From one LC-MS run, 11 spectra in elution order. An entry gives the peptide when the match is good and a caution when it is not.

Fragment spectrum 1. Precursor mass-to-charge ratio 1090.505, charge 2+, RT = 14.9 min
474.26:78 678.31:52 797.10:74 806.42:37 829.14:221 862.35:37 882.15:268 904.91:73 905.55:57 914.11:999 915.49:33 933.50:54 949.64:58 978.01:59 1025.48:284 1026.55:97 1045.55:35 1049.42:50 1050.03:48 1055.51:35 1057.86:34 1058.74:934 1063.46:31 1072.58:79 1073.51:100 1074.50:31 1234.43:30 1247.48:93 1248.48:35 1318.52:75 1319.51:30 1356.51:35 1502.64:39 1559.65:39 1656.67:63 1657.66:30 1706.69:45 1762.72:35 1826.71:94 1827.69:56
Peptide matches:
  GPAGAP(ox)GPP(ox)GAAGTP(ox)GLQGM(ox)P(ox)GER [35%]
Neutral mass: 2178.995 Da
Explained peaks:
* 474.26 = y4
* 678.31 = y6
* 806.42 = y7
* 829.14 = y17^2
* 862.35 = b11
* 904.91 = y19-H2O^2
* 914.11 = y19^2
* 915.49 = b12-H2O
* 933.50 = b12
* 949.64 = y20^2
* 978.01 = y21^2
* 1063.46 = a14
* 1073.51 = b14-H2O
* 1074.50 = b14-H2O M+1
* 1247.48 = y12
* 1248.48 = y12 M+1
* 1318.52 = y13
* 1319.51 = y13 M+1
* 1356.51 = b17-H2O
* 1502.64 = b18
* 1656.67 = y17
* 1657.66 = y17 M+1
* 1706.69 = b20
* 1826.71 = y19
* 1827.69 = y19 M+1

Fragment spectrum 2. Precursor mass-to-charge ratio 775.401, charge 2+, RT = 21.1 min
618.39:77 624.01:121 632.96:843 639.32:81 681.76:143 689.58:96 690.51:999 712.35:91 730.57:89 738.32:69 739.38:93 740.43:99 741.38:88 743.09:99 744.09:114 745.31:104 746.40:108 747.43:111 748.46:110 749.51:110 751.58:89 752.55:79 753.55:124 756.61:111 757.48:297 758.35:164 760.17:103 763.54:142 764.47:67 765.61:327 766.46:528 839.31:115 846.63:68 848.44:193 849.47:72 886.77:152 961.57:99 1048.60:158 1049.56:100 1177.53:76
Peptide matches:
  GLN(deam)SESITEETLKK [98%]
Modifications: deamidation on N3
Monoisotopic mass: 1548.7883 Da
Taxon: Equus caballus
Neutral mass: 1548.787 Da
Explained peaks:
* 618.39 = y5
* 632.96 = y11^2
* 690.51 = y12^2
* 747.43 = y6
* 766.46 = precursor-H2O^2
* 848.44 = y7
* 849.47 = y7 M+1
* 961.57 = y8
* 1048.60 = y9
* 1049.56 = y9 M+1
* 1177.53 = y10

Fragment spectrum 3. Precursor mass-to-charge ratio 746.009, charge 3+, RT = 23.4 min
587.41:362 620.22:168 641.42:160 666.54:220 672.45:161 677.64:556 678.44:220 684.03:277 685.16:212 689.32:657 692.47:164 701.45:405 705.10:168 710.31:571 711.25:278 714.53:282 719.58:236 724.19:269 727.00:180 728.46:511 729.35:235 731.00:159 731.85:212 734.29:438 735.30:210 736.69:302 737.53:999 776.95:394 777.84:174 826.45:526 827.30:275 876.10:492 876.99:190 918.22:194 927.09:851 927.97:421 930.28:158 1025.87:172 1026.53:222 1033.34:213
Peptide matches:
  SVPVPGESEAGM(ox)ATETTDVEGR with an M+1 precursor [20%]
  SVPVP(ox)GESEAGMATETTDVEGR with an M+1 precursor [15%]
Too few site-determining ions to place the modification firmly.
Neutral mass: 2235.005 Da (M+1 peak)
Explained peaks for the leading candidate:
* 666.54 = b7
* 677.64 = y13^2
* 927.09 = y18^2

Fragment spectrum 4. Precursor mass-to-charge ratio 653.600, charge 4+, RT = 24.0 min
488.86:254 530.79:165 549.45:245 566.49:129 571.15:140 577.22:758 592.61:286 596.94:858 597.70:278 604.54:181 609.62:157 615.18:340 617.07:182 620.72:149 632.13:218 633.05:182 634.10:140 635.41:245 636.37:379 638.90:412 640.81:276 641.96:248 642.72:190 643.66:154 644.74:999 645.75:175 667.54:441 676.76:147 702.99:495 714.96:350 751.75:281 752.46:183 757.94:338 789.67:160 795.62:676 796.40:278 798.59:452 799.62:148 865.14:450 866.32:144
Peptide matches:
  LLLENNANPNLATTAGHTPLHTAAR with an M+1 precursor [98%]
Modifications: none
Monoisotopic mass: 2609.3674 Da
Taxon: Equus caballus
Neutral mass: 2610.371 Da (M+1 peak)
Explained peaks:
* 577.22 = y17^3
* 615.18 = y18^3
* 617.07 = y12^2
* 638.90 = y19^3
* 667.54 = y13^2
* 702.99 = y14^2
* 714.96 = y21^3
* 757.94 = y22^3
* 795.62 = y23^3 or b16-H2O^2
* 865.14 = y17^2

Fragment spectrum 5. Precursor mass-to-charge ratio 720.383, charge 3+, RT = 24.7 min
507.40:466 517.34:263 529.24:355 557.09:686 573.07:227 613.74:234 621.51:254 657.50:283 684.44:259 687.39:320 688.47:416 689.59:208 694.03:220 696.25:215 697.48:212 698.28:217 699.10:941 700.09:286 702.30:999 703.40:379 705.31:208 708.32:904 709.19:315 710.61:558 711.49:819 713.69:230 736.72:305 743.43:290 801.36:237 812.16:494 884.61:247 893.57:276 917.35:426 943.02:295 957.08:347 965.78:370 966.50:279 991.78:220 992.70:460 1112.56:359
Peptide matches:
  VKYPQAPIVM(ox)GNTSVGPEVR with an M+1 precursor [65%]
  VKYPQAP(ox)IVMGNTSVGPEVR with an M+1 precursor [10%]
  VKYP(ox)QAPIVMGNTSVGPEVR with an M+1 precursor [5%]
Too few site-determining ions to place the modification firmly.
Neutral mass: 2158.127 Da (M+1 peak)
Explained peaks for the leading candidate:
* 557.09 = y5
* 687.39 = b6
* 708.32 = b13^2
* 736.72 = y14^2
* 743.43 = y7
* 801.36 = b15^2
* 884.61 = y17^2
* 943.02 = b18^2
* 965.78 = y18^2
* 992.70 = b19^2

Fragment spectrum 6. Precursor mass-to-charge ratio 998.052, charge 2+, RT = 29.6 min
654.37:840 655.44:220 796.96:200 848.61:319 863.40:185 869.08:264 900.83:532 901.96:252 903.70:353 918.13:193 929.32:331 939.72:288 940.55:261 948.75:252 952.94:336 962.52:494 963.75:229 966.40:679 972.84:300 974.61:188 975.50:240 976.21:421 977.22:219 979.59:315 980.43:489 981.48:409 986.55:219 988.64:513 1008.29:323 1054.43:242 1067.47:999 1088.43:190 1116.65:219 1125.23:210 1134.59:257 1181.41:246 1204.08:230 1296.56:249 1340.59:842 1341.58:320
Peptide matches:
  LREAVELEATVEPSVPVR with an M+1 precursor [25%]
Neutral mass: 1994.089 Da (M+1 peak)
Explained peaks:
* 654.37 = y6
* 655.44 = y6 M+1
* 988.64 = precursor-H2O^2
* 1054.43 = y10
* 1296.56 = y12
* 1340.59 = b12
* 1341.58 = b12 M+1

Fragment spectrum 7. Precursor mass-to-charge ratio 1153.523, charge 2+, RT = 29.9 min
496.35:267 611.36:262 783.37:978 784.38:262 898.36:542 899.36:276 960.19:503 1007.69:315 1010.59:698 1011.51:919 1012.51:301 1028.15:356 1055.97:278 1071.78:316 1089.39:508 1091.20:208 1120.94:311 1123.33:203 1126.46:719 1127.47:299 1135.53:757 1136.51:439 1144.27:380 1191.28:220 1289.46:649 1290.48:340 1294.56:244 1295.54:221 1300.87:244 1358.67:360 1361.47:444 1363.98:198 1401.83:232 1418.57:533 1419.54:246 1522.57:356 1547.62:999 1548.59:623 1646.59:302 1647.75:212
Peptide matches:
  VWTSGQVEEYDLDGDDIHAR with an M+1 precursor [99%]
Modifications: none
Monoisotopic mass: 2304.0295 Da
Taxon: Equus caballus
Neutral mass: 2305.031 Da (M+1 peak)
Explained peaks:
* 496.35 = y4
* 611.36 = y5
* 783.37 = y7
* 784.38 = y7 M+1
* 898.36 = y8
* 899.36 = y8 M+1
* 960.19 = y17^2
* 1010.59 = y18^2
* 1011.51 = y9
* 1012.51 = y9 M+1
* 1126.46 = y10
* 1127.47 = y10 M+1
* 1144.27 = precursor-H2O^2
* 1289.46 = y11
* 1290.48 = y11 M+1
* 1294.56 = b11
* 1295.54 = b11 M+1
* 1418.57 = y12
* 1419.54 = y12 M+1
* 1522.57 = b13
* 1547.62 = y13
* 1548.59 = y13 M+1
* 1646.59 = y14
* 1647.75 = y14 M+1

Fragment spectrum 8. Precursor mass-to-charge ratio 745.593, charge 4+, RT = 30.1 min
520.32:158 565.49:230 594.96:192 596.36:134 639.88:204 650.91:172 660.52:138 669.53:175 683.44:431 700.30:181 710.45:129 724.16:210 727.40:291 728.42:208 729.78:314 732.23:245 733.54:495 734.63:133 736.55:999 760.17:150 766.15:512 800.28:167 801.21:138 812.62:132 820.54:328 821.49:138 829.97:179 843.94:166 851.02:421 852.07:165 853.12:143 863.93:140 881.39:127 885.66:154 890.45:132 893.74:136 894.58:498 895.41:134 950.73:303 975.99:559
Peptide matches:
  YKVEYPTM(ox)YSTDPENGHLFNC(cam)IQR with an M+1 precursor [80%]
  YKVEYP(ox)TMYSTDPENGHLFNC(cam)IQR with an M+1 precursor [10%]
Too few site-determining ions to place the modification firmly.
Taxon: Equus caballus
Neutral mass: 2978.343 Da (M+1 peak)
Explained peaks for the leading candidate:
* 520.32 = b4
* 596.36 = b9^2
* 639.88 = b10^2
* 683.44 = b5
* 766.15 = y19^3
* 820.54 = y20^3 or y6-NH3
* 851.02 = y14^2
* 881.39 = b7
* 894.58 = y15^2
* 950.73 = y7
* 975.99 = y16^2

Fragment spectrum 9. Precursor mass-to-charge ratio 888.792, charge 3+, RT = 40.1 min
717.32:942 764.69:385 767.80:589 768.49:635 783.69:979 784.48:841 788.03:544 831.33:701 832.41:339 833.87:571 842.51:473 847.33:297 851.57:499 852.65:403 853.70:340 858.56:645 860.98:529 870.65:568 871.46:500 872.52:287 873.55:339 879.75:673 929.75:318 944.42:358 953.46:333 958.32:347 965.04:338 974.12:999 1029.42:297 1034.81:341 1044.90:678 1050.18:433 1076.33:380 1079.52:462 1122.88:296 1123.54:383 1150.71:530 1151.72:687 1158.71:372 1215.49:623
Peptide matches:
  SM(ox)IASTAITVHYLDLSLNPSGEVTK with an M+1 precursor [90%]
Modifications: oxidation on M2
Monoisotopic mass: 2662.3524 Da
Taxon: Equus caballus
Neutral mass: 2663.354 Da (M+1 peak)
Explained peaks:
* 717.32 = y7
* 768.49 = y14^2
* 831.33 = y8
* 832.41 = y8 M+1
* 944.42 = y9
* 974.12 = b18^2
* 1029.42 = y19^2
* 1079.52 = y20^2
* 1123.54 = y21^2
* 1158.71 = y22^2
* 1215.49 = y23^2

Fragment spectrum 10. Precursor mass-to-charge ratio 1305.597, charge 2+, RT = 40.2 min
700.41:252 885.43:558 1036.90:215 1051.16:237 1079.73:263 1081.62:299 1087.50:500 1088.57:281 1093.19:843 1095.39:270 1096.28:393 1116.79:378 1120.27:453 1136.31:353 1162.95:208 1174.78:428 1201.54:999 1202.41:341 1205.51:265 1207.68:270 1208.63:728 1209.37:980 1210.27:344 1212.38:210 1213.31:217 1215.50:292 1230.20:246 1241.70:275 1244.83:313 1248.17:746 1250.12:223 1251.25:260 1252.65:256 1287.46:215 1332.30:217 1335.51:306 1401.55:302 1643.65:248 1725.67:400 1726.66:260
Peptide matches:
  DFYPTDIDIEWKSN(deam)GQPEPETK [90%]
Modifications: deamidation on N14
Monoisotopic mass: 2609.1809 Da
Neutral mass: 2609.179 Da
Explained peaks:
* 700.41 = y6
* 885.43 = y8
* 1087.50 = y10
* 1088.57 = y10 M+1
* 1093.19 = y19^2
* 1174.78 = y20^2
* 1209.37 = b10
* 1210.27 = b10 M+1
* 1215.50 = y11
* 1248.17 = y21^2
* 1401.55 = y12
* 1643.65 = y14
* 1725.67 = b14
* 1726.66 = b14 M+1

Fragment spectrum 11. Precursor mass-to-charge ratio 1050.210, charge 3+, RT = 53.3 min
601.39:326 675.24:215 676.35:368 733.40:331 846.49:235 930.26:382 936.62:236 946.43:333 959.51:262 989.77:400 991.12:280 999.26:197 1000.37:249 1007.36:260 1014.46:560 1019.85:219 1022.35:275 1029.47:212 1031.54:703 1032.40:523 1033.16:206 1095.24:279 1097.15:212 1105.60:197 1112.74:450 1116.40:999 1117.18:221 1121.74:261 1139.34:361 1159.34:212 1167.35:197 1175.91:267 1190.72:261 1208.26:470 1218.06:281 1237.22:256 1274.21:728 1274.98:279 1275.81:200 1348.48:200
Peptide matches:
  LVQLFPDDTSLKNDLGVGYLLIGDNDNAK with an M+1 precursor [90%]
Modifications: none
Monoisotopic mass: 3146.6136 Da
Taxon: Equus caballus
Neutral mass: 3147.608 Da (M+1 peak)
Explained peaks:
* 601.39 = b5
* 676.35 = y6
* 733.40 = y7
* 846.49 = y8
* 936.62 = y26^3
* 959.51 = y9
* 1029.47 = b9
* 1095.24 = b20^2
* 1159.34 = y22-H2O^2
* 1208.26 = b22^2
* 1274.21 = y24^2

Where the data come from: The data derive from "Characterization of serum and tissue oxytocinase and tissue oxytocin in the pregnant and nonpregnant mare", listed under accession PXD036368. The biological material was derived from Equus caballus. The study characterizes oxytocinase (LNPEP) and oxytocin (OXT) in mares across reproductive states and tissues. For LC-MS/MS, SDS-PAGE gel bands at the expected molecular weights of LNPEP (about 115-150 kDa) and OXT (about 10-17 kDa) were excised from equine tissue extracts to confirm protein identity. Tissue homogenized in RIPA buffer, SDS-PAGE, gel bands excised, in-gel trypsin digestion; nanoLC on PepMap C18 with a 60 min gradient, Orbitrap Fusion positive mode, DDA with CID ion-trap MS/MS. Proteins were proteolysed with trypsin. For these measurements the instrument was Orbitrap Fusion. The fragment scans are low resolution (about ±0.5 m/z).